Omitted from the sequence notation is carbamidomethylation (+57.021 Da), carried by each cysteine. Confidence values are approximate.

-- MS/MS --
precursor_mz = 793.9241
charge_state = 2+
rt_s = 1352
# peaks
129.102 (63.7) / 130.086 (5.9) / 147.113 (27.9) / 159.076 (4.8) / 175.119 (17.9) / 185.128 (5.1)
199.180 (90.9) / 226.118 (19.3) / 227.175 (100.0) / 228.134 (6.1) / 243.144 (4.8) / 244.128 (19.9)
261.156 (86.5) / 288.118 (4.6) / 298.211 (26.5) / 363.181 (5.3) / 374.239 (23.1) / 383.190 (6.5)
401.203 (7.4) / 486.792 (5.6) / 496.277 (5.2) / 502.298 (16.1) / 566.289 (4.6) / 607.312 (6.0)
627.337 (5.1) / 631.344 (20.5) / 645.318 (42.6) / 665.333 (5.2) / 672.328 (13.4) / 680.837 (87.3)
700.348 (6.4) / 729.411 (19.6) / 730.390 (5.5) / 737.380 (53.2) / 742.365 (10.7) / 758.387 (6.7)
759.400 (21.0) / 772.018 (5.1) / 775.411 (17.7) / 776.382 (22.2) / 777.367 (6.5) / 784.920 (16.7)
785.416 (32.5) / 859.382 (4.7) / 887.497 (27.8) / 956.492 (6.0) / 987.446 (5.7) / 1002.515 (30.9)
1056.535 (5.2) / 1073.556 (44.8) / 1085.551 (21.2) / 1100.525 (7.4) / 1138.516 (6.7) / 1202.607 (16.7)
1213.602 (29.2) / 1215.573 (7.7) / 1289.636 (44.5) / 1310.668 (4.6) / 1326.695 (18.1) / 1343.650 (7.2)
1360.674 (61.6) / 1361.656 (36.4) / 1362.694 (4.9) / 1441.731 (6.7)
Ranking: {"ILASEADKQEQINK": 0.99}
PTMs: none | Molecular formula: C67H115N19O25 | Monoisotopic mass: 1585.8312 Da | Precursor error: +1.6 ppm | Share of listed intensity explained: 83% | Backbone bonds with an ion: 13 of 13 | From protein: Band 7 domain-containing protein (100123383, A0A7M7H6Q2) | Position in protein: 236-249 | Protein's organism: Nasonia vitripennis | Precursor neutral mass: 1585.834 Da
Fragment ions: y1-H2O (129.102), y1-NH3 (130.086), y1 (147.113), internal AS (159.076), internal LA (185.128), a2 (199.180), b2 (227.175), internal IN (228.134), y2-H2O (243.144), y2-NH3 (244.128), y2 (261.156), internal ASE (288.118), b3 (298.211), y3 (374.239), internal LASE (401.203), b5-H2O (496.277), y4 (502.298), b11 2+ (607.312), y5 (631.344), y11 2+ (645.318), y12-NH3 2+ (672.328), y12 2+ (680.837), b7 (700.348), y13 2+ (737.380), y6-NH3 (742.365), y6 (759.400), precursor-H2O 2+ (784.920), precursor-NH3 2+ (785.416), y7 (887.497), b9 (956.492), y8 (1002.515), y9-NH3 (1056.535), y9 (1073.556), b10 (1085.551), y10 (1202.607), b11 (1213.602), y11 (1289.636), b12 (1326.695), y12-NH3 (1343.650), y12 (1360.674)

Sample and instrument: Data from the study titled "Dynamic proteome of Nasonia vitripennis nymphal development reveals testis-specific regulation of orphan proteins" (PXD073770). Derived from Nasonia vitripennis. Digested with trypsin. The instrument was Q Exactive HF.